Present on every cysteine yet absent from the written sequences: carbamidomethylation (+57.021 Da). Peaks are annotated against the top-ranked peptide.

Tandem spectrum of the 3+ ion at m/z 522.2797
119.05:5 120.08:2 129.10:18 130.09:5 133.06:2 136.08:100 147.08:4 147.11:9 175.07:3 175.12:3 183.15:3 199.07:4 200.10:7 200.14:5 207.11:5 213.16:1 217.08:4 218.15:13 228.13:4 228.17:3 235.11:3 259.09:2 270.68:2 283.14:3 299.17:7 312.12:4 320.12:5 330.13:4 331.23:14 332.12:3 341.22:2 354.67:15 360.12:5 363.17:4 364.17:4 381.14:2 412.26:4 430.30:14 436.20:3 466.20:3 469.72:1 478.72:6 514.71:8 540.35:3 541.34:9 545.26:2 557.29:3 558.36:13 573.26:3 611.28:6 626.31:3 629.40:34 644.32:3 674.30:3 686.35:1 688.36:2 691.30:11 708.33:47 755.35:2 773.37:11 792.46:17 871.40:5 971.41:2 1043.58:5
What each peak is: 147.11 = y1 +K; 218.15 = y2 +A; 331.23 = y3 +L; 430.30 = y4 +V; 558.36 = y5 +Q; 629.40 = y6 +A; 792.46 = y7 +Y; 228.17 = b2 +VK; 557.29 = b5 +EEA; 644.32 = b6 +S; 773.37 = b7 +E; 129.10 = y1-18; 130.09 = y1-17; 200.14 = y2-18; 541.34 = y5-17; 626.31 = b6-18; 755.35 = b7-18; 199.07 = internal-SE-18; 200.10 = internal-AQ; 207.11 = internal-YA-28; 213.16 = internal-VL; 217.08 = internal-SE; 228.13 = internal-QV; 235.11 = internal-YA; 259.09 = internal-EE; 299.17 = internal-AQV; 312.12 = internal-EEA-18; 330.13 = internal-EEA; 341.22 = internal-QVL; 363.17 = internal-YAQ; 412.26 = internal-AQVL; 136.08 = imm. Y
Potential peptides:
1. VKEEASEYAQVLAK | firm, 99%
Molecular formula: C69H113N17O24
Mass error: +1.8 ppm
Bonds covered: 10 of 13
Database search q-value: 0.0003
Observed mass: 1563.817 Da
Order taken from the database: V1-K2, E3-A5

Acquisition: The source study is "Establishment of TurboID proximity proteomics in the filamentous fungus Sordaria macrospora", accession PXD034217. Species sampled: Sordaria macrospora. The protease used was trypsin. These spectra were measured on Q Exactive HF. These are deconvoluted peaks, so an ion of higher charge, the precursor included, can appear at its 1+ m/z.